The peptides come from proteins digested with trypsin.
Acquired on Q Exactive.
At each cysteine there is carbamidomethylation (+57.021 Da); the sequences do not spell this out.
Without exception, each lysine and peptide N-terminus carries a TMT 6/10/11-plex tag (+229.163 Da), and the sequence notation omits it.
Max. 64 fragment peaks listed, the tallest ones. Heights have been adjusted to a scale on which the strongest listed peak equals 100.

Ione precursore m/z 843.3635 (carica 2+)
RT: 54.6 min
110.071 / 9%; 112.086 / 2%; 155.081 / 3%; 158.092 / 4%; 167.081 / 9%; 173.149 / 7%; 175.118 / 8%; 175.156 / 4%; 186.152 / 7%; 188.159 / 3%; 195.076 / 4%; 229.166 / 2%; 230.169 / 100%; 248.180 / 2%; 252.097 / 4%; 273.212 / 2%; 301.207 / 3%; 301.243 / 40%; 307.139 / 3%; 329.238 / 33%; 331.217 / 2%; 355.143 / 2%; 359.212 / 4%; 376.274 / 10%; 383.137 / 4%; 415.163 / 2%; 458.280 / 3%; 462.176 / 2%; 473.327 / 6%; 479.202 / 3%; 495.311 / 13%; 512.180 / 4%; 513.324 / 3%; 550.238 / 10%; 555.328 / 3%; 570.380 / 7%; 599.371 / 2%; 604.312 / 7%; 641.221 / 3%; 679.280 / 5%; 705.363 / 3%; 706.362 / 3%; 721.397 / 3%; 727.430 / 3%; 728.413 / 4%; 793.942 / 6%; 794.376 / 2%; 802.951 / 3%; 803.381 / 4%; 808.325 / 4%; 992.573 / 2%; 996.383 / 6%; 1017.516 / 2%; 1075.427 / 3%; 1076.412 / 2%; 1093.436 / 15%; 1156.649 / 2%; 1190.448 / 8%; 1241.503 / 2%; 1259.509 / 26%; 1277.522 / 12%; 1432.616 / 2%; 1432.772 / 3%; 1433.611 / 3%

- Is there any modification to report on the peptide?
  Yes. Mods: phosphorylation on S3.

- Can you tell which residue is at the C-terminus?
  R (arginine).

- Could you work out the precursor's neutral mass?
  (m/z − 1.00728) × 2 = 1684.712 Da.

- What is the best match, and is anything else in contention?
  VPS[+79.9663]PGMEEAGCSR (prob. 99%)

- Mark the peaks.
  cleaved tag at 230.169; a1 at 301.243; b1 at 329.238; y12-H3PO4 at 1259.509; y10 at 1093.436; b3-H3PO4 at 495.311; y5 at 550.238; y1 at 175.118; y9 at 996.383; y6 at 679.280; y7 at 808.325; y1-NH3 at 158.092; y10-H2O at 1075.427; y4 at 479.202; precursor-H3PO4++ at 794.376; y4-NH3 at 462.176; y10-NH3 at 1076.412; immonium R-NH3 at 112.086; internal PGME at 415.163

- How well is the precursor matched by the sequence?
  The error is -1.7 ppm relative to the theoretical m/z of 843.3649.